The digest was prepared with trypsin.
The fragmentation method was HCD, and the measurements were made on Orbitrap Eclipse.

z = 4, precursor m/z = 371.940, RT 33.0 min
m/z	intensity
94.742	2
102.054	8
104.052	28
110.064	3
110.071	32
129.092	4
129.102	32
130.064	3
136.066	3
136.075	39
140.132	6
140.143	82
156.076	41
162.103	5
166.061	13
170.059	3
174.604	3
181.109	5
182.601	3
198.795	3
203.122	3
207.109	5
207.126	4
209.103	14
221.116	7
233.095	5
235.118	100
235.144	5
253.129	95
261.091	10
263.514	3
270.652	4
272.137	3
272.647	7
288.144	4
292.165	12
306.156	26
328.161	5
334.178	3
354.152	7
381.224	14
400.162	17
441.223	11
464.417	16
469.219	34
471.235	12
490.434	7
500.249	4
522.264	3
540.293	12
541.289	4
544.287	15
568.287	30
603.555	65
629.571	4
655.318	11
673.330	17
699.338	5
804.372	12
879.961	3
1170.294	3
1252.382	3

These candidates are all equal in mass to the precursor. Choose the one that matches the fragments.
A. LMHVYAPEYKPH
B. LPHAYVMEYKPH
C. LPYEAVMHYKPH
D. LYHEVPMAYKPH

Option B, LPHAYVMEYKPH.

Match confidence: almost certain, 99%
Peak identities: 102.054 [imm E]; 104.052 [imm M]; 110.071 [imm H]; 136.075 [imm Y]; 156.076 [y1]; 174.604 [b3^2]; 182.601 [y3-17^2]; 235.118 [y2-18]; 253.129 [y2]; 272.647 [y4^2]; 306.156 [PHA internal]; 328.161 [y5-18^2]; 334.178 [AYV internal]; 381.224 [y3]; 469.219 [PHAY internal]; 471.235 [b8^2]; 544.287 [y4]; 568.287 [PHAYV internal]; 655.318 [y5-18]; 673.330 [y5]; 804.372 [y6]